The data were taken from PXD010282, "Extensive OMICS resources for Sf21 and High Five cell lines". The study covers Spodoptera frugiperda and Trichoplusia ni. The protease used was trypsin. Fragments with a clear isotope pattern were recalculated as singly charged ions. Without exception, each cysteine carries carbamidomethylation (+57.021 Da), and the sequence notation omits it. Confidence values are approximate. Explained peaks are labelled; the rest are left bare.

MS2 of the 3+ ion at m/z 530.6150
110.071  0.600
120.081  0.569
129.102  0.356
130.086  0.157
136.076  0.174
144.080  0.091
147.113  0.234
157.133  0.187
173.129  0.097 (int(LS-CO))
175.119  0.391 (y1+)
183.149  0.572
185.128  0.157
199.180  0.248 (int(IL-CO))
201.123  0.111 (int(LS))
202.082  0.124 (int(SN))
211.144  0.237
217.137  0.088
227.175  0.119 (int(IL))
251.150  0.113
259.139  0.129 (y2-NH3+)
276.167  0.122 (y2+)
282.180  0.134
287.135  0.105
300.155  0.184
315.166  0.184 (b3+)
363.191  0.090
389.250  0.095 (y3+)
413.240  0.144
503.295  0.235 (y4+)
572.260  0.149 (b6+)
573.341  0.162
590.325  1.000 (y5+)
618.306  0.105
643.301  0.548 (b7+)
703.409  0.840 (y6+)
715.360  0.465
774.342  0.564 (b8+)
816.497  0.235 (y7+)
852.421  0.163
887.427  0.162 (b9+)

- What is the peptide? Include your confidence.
    KDADAAAMILSNITR, 99%

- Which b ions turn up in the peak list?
  b3, b6, b7, b8 and b9.

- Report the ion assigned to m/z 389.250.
  m/z 389.250 is identified as y3+, representing the last 3 residues (ITR), charge 1+.

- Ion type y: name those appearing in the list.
  y1, y2, y3, y4, y5, y6 and y7.

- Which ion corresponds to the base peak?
  The ion observed at m/z 590.325 is y5+. It represents the last 5 residues (SNITR), charge 1+.